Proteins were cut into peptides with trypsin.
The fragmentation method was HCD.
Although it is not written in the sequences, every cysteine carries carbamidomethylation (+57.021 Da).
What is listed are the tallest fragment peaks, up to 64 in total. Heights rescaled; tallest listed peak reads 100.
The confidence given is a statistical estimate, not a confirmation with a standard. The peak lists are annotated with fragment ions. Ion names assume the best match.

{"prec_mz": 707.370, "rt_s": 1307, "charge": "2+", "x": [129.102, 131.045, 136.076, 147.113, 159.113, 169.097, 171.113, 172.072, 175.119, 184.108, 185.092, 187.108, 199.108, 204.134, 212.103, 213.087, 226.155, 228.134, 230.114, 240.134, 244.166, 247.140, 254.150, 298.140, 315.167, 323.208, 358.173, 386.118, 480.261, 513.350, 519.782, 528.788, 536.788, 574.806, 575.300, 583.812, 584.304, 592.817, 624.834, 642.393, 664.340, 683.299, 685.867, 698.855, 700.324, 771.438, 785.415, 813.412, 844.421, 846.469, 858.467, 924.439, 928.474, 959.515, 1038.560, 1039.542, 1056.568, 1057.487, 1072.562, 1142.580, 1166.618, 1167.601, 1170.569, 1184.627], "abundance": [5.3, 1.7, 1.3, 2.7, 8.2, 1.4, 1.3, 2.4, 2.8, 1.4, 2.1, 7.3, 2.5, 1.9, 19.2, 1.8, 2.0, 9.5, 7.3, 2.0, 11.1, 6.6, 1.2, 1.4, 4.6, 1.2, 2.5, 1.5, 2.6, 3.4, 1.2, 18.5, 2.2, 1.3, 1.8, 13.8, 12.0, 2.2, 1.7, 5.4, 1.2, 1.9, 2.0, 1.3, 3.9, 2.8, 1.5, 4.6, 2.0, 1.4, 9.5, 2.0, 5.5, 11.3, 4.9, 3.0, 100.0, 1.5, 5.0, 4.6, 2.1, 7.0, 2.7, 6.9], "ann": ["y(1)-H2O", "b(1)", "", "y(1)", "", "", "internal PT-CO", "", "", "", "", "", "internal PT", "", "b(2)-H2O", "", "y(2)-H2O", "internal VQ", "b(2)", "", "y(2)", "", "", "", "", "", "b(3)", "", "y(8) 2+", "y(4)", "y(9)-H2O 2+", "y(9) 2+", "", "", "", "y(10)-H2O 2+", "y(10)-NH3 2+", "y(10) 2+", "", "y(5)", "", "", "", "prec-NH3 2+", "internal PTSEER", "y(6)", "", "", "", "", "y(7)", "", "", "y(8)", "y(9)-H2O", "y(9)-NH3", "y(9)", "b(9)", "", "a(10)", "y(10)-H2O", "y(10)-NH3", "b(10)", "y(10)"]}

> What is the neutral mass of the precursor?
It comes to 1412.725 Da, via (m/z − 1.00728) × 2.

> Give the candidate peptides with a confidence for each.
* [Carbamyl]-SVQPTSEERIPK - 0.99